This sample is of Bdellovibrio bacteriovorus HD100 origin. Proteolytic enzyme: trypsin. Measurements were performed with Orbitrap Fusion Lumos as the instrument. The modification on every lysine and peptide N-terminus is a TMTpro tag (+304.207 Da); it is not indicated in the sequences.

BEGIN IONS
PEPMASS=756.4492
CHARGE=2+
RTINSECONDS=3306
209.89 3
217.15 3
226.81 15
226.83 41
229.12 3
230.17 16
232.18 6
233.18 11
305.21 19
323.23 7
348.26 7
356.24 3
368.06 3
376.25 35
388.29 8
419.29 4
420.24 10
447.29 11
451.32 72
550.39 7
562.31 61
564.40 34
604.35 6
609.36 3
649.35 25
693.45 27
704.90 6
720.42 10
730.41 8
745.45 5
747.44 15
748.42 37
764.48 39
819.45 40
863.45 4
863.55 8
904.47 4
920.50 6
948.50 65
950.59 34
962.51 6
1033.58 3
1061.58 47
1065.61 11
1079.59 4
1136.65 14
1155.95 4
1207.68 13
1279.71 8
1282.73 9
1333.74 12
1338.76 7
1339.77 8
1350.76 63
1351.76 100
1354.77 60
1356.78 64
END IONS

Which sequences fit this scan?
1) AADSVAEIK, very strong

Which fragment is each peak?
mz,ion
305.21,cleaved tag
348.26,a1
376.25,b1
419.29,a2
447.29,b2
451.32,y1
562.31,b3
564.40,y2
649.35,b4
693.45,y3
720.42,a5
730.41,b5-H2O
747.44,prec-H2O²⁺
748.42,b5
764.48,y4
819.45,b6
863.55,y5
920.50,a7
948.50,b7
950.59,y6
1033.58,a8
1061.58,b8
1065.61,y7
1136.65,y8